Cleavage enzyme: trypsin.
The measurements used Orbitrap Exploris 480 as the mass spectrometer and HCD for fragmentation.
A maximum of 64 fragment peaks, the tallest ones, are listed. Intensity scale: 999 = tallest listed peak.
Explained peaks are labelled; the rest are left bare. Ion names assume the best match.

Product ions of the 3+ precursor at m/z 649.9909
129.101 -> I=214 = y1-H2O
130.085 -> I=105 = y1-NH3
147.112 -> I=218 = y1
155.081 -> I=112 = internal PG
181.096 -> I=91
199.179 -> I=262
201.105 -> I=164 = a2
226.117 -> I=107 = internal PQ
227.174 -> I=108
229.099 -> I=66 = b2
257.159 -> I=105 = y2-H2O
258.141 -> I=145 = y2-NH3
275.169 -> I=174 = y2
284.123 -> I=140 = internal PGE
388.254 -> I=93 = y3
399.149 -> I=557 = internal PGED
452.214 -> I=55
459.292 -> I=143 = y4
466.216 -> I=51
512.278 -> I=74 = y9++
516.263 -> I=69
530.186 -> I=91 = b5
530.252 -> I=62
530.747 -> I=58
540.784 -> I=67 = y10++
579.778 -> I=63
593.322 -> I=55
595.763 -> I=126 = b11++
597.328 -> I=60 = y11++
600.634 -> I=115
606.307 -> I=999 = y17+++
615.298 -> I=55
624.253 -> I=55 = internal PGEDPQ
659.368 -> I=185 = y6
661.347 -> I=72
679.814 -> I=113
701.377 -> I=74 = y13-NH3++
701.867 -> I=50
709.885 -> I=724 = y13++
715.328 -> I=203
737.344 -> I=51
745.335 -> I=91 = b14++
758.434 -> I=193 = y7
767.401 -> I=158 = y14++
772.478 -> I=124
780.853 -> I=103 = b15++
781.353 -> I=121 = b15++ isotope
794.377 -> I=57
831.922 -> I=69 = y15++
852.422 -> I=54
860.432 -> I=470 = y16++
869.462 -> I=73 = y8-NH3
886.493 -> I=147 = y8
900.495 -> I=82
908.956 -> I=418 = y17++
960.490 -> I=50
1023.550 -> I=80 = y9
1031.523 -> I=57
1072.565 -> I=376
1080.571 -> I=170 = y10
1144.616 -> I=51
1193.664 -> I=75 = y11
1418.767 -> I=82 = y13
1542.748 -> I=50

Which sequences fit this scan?
MPGEDPQLGHQVAEALQK (99%)